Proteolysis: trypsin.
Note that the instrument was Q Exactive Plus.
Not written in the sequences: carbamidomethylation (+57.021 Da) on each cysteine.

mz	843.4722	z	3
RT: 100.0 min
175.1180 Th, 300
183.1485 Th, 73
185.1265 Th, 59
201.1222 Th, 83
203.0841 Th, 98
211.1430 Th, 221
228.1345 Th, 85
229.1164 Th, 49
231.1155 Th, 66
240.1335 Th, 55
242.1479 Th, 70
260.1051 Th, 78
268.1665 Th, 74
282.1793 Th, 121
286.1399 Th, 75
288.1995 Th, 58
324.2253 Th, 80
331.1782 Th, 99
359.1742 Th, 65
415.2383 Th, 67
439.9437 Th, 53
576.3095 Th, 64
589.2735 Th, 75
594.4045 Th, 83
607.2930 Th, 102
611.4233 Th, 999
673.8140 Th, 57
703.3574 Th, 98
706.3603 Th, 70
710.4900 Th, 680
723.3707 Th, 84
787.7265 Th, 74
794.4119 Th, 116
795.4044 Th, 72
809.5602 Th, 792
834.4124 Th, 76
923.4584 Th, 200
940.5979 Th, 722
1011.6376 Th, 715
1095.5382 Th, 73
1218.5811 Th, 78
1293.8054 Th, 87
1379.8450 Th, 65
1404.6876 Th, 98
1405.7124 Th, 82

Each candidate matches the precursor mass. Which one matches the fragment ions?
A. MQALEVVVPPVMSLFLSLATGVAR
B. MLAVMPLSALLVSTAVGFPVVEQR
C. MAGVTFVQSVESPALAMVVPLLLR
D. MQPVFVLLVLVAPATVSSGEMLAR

C, that is, MAGVTFVQSVESPALAMVVPLLLR. b and y ions matched in the spectrum: 2 for A, 2 for B, 15 for C and 2 for D.

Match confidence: 0.99
Annotated peaks: y1 175.12, internal PL-28 183.15, internal AL 185.13, internal VT 201.12, b2 203.08, internal PL 211.14, internal VQ 228.13, internal VE 229.12, internal MV 231.12, b3 260.11, internal PAL 282.18, y2 288.20, internal PLL 324.23, a4 331.18, b4 359.17, internal LAMV 415.24, b6-18 589.27, y5-17 594.40, b6 607.29, y5 611.42, b7 706.36, y6 710.49, y7 809.56, b8 834.41, y8 940.60, y9 1011.64, b12-18 1218.58, y13 1379.85, b14 1404.69